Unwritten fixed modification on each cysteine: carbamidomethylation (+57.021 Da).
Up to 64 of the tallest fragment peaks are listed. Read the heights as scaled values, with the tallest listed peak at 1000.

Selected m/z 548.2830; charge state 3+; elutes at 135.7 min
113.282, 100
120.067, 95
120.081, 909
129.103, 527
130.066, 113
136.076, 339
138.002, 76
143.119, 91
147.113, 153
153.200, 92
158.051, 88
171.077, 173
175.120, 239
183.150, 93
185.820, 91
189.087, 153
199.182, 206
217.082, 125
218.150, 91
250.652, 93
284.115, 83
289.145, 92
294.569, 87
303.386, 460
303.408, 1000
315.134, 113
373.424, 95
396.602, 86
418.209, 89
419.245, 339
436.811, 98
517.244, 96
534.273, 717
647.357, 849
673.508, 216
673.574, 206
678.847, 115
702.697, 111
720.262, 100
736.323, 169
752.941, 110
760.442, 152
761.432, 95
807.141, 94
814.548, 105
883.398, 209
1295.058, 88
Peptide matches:
#1 TDNYKNFLIDMLR	0.99
Backbone bonds with an ion: 7 of 12
Organism: Drosophila melanogaster
Measured neutral mass: 1641.827 Da
Peak labels: 175.120 y(1), 419.245 y(3), 534.273 y(4), 647.357 y(5), 760.442 y(6), 217.082 b(2), 736.323 b(6), 883.398 b(7), 517.244 y(4)-17, 189.087 a(2), 120.081 imm F, 136.076 imm Y

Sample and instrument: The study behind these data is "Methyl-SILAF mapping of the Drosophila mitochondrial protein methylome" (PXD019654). Taxon: Drosophila melanogaster. Digestion: trypsin. Precursors were fragmented using HCD.